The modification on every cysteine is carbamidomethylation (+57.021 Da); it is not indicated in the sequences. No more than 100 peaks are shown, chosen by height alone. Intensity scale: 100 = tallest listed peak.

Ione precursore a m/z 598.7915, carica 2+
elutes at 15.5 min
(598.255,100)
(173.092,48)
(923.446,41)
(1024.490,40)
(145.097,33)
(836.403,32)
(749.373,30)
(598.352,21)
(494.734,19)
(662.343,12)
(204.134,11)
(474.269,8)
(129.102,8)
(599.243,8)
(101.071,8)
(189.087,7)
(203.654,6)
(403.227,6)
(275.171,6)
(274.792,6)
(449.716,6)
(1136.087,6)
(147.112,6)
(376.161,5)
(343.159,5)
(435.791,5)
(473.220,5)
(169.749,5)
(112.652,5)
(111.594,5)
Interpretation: TATSSSSTAGAAGK
Match confidence: secure
Modified residues: none
Formula: C46H81N15O22
Calculated monoisotopic mass: 1195.5681 Da
Precursor error: +0.3 ppm
Cleavages seen: 10 of 13
Species: Homo sapiens
Neutral mass: 1195.568 Da
Fragment matches:
y1-H2O: 129.102
a2: 145.097
y1: 147.112
b2: 173.092
internal TS: 189.087
y2: 204.134
y3: 275.171
b4-H2O: 343.159
y5: 403.227
y6: 474.269
y8: 662.343
y9: 749.373
y10: 836.403
y11: 923.446
y12: 1024.490

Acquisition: Organism(s): Homo sapiens. Experimental condition: material: colorectal tissue, microdissected cells (FFPE); clinical group: adenoma. Fragmented using HCD.